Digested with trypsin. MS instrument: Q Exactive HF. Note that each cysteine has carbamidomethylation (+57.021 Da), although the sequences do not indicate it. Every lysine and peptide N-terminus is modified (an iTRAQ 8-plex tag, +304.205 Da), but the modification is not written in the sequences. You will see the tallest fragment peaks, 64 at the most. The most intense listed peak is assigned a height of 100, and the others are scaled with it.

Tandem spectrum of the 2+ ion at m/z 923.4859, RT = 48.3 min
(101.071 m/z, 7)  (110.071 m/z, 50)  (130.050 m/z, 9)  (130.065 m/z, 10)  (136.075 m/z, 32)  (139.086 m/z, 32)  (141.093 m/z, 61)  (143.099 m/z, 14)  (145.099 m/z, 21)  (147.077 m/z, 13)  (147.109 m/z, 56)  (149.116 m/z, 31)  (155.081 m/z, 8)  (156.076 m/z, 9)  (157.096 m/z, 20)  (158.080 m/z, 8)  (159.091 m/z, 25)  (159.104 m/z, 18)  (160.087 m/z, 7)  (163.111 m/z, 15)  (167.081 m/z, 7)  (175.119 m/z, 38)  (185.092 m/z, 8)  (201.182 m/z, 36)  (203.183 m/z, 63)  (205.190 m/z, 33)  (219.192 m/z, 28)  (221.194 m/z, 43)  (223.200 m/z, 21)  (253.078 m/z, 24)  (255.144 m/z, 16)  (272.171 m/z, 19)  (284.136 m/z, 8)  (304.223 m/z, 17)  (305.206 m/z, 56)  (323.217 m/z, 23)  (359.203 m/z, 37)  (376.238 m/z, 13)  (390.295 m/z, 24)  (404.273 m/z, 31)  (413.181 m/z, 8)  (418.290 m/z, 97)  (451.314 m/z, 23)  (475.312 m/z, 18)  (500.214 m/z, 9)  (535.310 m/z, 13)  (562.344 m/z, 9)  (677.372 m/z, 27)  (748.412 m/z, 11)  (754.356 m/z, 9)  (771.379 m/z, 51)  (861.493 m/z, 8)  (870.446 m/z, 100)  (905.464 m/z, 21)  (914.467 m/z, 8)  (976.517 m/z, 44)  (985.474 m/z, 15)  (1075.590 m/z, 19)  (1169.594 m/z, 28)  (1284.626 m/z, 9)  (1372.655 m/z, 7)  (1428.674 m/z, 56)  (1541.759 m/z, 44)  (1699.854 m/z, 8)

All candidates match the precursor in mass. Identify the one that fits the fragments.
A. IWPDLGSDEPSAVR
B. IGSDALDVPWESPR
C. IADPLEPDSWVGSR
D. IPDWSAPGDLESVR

Candidate B: IGSDALDVPWESPR. Matched ions (b and y): 3 for A, 17 for B, 3 for C and 3 for D.

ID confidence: 99%
Matched peaks:
mz,ion
175.119,y1
272.171,y2
359.203,y3
771.379,y6
870.446,y7
985.474,y8
1169.594,y10
1284.626,y11
1428.674,y13
418.290,b1
475.312,b2
562.344,b3
677.372,b4
748.412,b5
861.493,b6
976.517,b7
1075.590,b8
255.144,y2-NH3
754.356,y6-NH3
390.295,a1
914.467,precursor-H2O++
157.096,internal-SP-CO
167.081,internal-SP-H2O
185.092,internal-SP
413.181,internal-PWE
500.214,internal-PWES
159.091,W immonium